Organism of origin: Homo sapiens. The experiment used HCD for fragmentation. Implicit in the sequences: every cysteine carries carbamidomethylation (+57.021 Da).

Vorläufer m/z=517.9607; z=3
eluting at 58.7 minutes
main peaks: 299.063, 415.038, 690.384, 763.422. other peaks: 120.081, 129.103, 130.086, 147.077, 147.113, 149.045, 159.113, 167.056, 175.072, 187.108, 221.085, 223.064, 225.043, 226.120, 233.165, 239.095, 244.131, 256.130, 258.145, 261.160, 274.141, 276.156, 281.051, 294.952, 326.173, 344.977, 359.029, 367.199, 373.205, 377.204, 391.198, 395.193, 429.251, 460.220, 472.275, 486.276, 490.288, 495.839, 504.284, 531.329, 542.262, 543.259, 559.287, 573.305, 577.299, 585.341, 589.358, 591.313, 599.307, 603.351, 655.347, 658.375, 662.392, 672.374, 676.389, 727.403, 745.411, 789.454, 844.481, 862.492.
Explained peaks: 120.08 (F immonium); 129.10 (y1-H2O); 130.09 (y1-NH3); 147.08 (internal SS-CO); 147.11 (y1); 159.11 (internal SV-CO); 175.07 (internal SS); 187.11 (internal SV); 226.12 (b2-H2O); 233.17 (internal FL-CO); 244.13 (b2); 256.13 (internal VSS-H2O); 258.15 (y2-H2O); 261.16 (internal FL); 274.14 (internal VSS); 276.16 (y2); 377.20 (y3); 391.20 (b3); 472.28 (y4-H2O); 486.28 (b4-H2O); 490.29 (y4); 504.28 (b4); 573.31 (b5-H2O); 589.36 (y5); 591.31 (b5); 658.38 (y6-H2O); 662.39 (a6); 672.37 (b6-H2O); 676.39 (y6); 690.38 (b6); 745.41 (y7-H2O); 763.42 (y7); 789.45 (b7); 844.48 (y8-H2O); 862.49 (y8)
Rank 1: DKFLSVVSSVLTEK
Estimated probability: 0.99
Mods: none
Calculated monoisotopic mass: 1550.8556 Da
Matched intensity: 48%
Species: Homo sapiens
Precursor neutral mass: 1550.860 Da
Stretches of unproven order: D1-K2